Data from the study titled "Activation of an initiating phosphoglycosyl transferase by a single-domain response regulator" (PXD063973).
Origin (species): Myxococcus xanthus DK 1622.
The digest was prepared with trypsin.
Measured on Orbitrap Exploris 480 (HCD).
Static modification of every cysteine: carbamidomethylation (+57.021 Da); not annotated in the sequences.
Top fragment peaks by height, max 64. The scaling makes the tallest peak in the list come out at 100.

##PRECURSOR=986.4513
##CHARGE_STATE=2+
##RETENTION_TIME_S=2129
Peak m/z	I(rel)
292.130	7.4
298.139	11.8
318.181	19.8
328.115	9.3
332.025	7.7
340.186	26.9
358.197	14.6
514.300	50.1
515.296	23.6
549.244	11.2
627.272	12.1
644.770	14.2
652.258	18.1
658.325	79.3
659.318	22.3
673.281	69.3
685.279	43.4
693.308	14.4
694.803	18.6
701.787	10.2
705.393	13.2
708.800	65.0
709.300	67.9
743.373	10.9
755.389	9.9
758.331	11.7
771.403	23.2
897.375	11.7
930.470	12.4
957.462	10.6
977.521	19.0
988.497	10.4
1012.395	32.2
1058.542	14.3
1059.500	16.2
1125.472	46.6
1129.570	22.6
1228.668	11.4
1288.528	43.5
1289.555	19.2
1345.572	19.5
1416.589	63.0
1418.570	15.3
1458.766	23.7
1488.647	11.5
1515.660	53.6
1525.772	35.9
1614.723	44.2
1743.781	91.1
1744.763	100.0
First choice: MMGHDLPDDLYGAVVEPL (90%)
Mods: none | Formula: C87H134N20O28S2 | Error: -12.0 ppm | Backbone bonds with an ion: 9 of 17 | Source protein: histidine kinase (MXAN_0612, Q1DEP3) | Position in protein: 182-199 | Peptide ends: one end was not made by the enzyme
What each peak is: 358.197 y3 +EPL; 685.279 b6; 1012.395 b9 +PDD; 1125.472 b10 +L; 1288.528 b11 +Y; 644.770 b11++; 1345.572 b12 +G; 673.281 b12++; 1416.589 b13 +A; 708.800 b13++; 1515.660 b14 +V; 758.331 b14++; 1614.723 b15 +V; 1743.781 b16 +E; 340.186 y3-H2O; 292.130 int YGA; 328.115 int PDD; 709.300 b13++ isotope